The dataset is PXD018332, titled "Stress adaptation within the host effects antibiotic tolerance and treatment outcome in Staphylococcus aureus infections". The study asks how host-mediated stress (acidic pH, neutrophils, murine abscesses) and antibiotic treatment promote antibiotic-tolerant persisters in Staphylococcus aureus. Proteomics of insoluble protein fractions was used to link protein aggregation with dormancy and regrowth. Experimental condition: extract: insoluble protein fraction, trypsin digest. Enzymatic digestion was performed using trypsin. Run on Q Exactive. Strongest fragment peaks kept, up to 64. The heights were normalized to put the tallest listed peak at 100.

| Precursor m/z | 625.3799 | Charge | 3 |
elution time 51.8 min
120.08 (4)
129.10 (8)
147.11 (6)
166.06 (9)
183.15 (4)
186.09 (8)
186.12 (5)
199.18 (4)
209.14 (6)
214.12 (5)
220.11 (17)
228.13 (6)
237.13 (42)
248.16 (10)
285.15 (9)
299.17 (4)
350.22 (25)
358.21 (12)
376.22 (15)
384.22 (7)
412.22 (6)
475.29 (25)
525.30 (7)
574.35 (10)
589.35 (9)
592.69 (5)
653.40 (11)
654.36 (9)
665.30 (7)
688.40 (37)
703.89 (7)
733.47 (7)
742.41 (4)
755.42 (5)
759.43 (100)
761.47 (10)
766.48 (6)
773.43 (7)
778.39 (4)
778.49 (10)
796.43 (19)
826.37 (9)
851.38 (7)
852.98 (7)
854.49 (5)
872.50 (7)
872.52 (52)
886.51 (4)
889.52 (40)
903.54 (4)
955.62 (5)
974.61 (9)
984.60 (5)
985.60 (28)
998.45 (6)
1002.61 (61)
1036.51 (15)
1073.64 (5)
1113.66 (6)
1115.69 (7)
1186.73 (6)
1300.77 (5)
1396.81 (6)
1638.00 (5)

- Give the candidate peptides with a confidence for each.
  VHLKPSVQLIANVVQTK - 99%

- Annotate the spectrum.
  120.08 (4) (?)
129.10 (8) (y1-H2O)
147.11 (6) (y1)
166.06 (9) (?)
183.15 (4) (?)
186.09 (8) (AN internal)
186.12 (5) (NV-CO internal)
199.18 (4) (?)
209.14 (6) (a2)
214.12 (5) (NV internal)
220.11 (17) (?)
228.13 (6) (VQ internal)
237.13 (42) (b2)
248.16 (10) (y2)
285.15 (9) (ANV internal)
299.17 (4) (IAN internal)
350.22 (25) (b3)
358.21 (12) (y3-H2O)
376.22 (15) (y3)
384.22 (7) (ANVV internal)
412.22 (6) (PSVQ internal)
475.29 (25) (y4)
525.30 (7) (PSVQL internal)
574.35 (10) (y5)
589.35 (9) (?)
592.69 (5) (?)
653.40 (11) (?)
654.36 (9) (?)
665.30 (7) (?)
688.40 (37) (y6)
703.89 (7) (?)
733.47 (7) (a7)
742.41 (4) (y7-NH3)
755.42 (5) (?)
759.43 (100) (y7)
761.47 (10) (b7)
766.48 (6) (?)
773.43 (7) (?)
778.39 (4) (?)
778.49 (10) (?)
796.43 (19) (?)
826.37 (9) (?)
851.38 (7) (?)
852.98 (7) (?)
854.49 (5) (?)
872.50 (7) (b8-NH3)
872.52 (52) (y8)
886.51 (4) (?)
889.52 (40) (b8)
903.54 (4) (?)
955.62 (5) (?)
974.61 (9) (a9)
984.60 (5) (b9-H2O)
985.60 (28) (y9)
998.45 (6) (?)
1002.61 (61) (b9)
1036.51 (15) (?)
1073.64 (5) (?)
1113.66 (6) (y10)
1115.69 (7) (b10)
1186.73 (6) (b11)
1300.77 (5) (b12)
1396.81 (6) (y13)
1638.00 (5) (y15)

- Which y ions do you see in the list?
  y1, y2, y3, y4, y5, y6, y7, y8, y9, y10, y13 and y15.

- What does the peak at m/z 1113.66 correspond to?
  m/z 1113.66 = y10; the last 10 residues (QLIANVVQTK), charge 1+.